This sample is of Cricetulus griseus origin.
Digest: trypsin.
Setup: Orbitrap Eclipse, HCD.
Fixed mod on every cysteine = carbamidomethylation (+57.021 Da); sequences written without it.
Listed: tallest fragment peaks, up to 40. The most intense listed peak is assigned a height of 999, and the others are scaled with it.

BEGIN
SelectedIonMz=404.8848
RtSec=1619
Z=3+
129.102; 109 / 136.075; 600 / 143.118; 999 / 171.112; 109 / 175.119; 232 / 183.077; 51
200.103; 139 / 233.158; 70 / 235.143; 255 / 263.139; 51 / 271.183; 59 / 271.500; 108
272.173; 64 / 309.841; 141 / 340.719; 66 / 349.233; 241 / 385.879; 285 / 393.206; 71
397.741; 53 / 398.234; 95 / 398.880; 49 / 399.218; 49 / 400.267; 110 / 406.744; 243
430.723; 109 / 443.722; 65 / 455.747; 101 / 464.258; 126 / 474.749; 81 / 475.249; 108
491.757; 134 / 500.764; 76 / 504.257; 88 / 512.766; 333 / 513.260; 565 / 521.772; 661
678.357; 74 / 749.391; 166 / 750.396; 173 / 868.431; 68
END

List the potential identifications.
{"GLDDDRPLRR": "very strong"}

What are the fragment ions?
175.119 is y1 | 271.183 is y4²⁺ | 349.233 is y5²⁺ | 406.744 is y6²⁺ | 464.258 is y7²⁺ | 309.841 is y7³⁺ | 521.772 is y8²⁺ | 385.879 is y9³⁺ | 171.112 is b2 | 340.719 is y5-NH3²⁺ | 397.741 is y6-H2O²⁺ | 398.234 is y6-NH3²⁺ | 455.747 is y7-NH3²⁺ | 512.766 is y8-H2O²⁺ | 513.260 is y8-NH3²⁺ | 143.118 is a2 | 398.880 is precursor-H2O³⁺ | 399.218 is precursor-H2O³⁺+i